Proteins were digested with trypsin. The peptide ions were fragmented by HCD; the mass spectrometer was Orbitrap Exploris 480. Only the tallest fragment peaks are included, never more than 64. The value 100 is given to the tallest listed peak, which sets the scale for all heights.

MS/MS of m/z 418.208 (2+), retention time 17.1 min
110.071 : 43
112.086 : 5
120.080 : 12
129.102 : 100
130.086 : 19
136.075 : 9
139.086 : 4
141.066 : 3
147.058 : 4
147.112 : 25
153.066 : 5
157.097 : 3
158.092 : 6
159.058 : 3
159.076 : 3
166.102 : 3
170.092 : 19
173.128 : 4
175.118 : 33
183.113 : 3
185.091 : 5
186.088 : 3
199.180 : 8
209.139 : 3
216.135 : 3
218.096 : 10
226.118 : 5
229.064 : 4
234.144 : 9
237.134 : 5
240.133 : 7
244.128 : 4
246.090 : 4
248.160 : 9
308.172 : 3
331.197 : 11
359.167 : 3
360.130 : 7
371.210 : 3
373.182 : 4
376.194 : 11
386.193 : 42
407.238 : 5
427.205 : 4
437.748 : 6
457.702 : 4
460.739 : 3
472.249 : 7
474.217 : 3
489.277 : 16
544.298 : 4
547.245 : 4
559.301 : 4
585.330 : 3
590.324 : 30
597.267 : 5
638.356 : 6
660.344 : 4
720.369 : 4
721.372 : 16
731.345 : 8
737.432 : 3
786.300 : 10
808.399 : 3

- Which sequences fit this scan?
  NMTLSNR [confident]

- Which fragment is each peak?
  Imm-R-NH3 (112.086); y1-NH3 (158.092); y1 (175.118); a2 (218.096); b2-NH3 (229.064); b2 (246.090); y3-NH3 (359.167); y3 (376.194); y4-NH3 (472.249); y4 (489.277); y5 (590.324)

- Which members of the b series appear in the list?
  b2.